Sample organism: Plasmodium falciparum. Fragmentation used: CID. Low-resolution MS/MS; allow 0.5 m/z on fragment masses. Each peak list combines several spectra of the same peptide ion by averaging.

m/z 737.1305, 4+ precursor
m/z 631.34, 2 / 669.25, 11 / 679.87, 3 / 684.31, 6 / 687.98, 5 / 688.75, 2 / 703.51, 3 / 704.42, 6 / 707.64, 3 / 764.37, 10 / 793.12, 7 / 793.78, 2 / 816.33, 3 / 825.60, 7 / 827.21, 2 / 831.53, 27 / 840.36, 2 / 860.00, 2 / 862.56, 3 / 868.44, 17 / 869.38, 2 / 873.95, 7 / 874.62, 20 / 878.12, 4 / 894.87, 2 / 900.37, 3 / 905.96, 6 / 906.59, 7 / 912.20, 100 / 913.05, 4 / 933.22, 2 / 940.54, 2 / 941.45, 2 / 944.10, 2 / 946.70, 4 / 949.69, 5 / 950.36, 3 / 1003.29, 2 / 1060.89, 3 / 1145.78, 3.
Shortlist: {"VLLENSGLDIHQTLFNVIDKYNEDR": 0.90}
PTMs: none; Matched intensity: 58%; Cleavages seen: 6 of 24
Peak identities:
m/z 631.34, 2 "?" / 669.25, 11 "y16+++" / 679.87, 3 "?" / 684.31, 6 "?" / 687.98, 5 "?" / 688.75, 2 "?" / 703.51, 3 "?" / 704.42, 6 "?" / 707.64, 3 "?" / 764.37, 10 "y19+++" / 793.12, 7 "?" / 793.78, 2 "?" / 816.33, 3 "?" / 825.60, 7 "?" / 827.21, 2 "?" / 831.53, 27 "y21+++" / 840.36, 2 "?" / 860.00, 2 "?" / 862.56, 3 "?" / 868.44, 17 "y22-H2O+++ or y22-NH3+++" / 869.38, 2 "?" / 873.95, 7 "?" / 874.62, 20 "?" / 878.12, 4 "y14++" / 894.87, 2 "?" / 900.37, 3 "?" / 905.96, 6 "?" / 906.59, 7 "?" / 912.20, 100 "y23+++" / 913.05, 4 "?" / 933.22, 2 "?" / 940.54, 2 "?" / 941.45, 2 "?" / 944.10, 2 "?" / 946.70, 4 "y15++" / 949.69, 5 "?" / 950.36, 3 "?" / 1003.29, 2 "?" / 1060.89, 3 "?" / 1145.78, 3 "y19++".